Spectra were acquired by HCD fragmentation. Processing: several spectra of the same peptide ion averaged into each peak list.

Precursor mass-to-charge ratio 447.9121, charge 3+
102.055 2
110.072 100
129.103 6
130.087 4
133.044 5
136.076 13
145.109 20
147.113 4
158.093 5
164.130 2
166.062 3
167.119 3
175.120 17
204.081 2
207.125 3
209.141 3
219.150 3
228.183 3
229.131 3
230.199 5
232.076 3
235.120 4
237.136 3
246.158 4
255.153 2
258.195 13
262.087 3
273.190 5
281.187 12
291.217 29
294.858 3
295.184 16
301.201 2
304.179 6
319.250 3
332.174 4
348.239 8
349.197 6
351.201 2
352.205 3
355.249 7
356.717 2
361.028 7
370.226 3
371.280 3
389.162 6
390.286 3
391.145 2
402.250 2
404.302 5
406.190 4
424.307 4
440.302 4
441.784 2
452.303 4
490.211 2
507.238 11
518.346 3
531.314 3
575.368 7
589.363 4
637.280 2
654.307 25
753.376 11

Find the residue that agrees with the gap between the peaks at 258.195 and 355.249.
Difference 97.054, in line with proline (P) (residue mass 97.053).

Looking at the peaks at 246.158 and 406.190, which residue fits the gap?
Taking the difference yields 160.032, in agreement with cysteine (C) with carbamidomethylation, residue mass 160.031.

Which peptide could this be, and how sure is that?
1) (+144.10)-LPPHVFTC(+57.02)AR 0.99

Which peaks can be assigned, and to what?
110.07 is imm H, 133.04 is imm C(cam), 145.11 is tag ion, 158.09 is y1-NH3, 175.12 is y1, 204.08 is internal C(+57.02)A-CO, 207.13 is internal PH-CO, 209.14 is internal HV-CO, 229.13 is y2-NH3, 230.20 is a1, 232.08 is internal C(+57.02)A, 235.12 is internal PH, 237.14 is internal HV, 246.16 is y2, 258.20 is b1, 262.09 is internal TC(+57.02), 295.18 is b4++, 332.17 is internal PPH, 355.25 is b2, 389.16 is y3-NH3, 406.19 is y3, 424.31 is a3, 452.30 is b3, 490.21 is y4-NH3, 507.24 is y4, 589.36 is b4, 637.28 is y5-NH3, 654.31 is y5, 753.38 is y6

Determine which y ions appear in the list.
y1, y2, y3, y4, y5 and y6.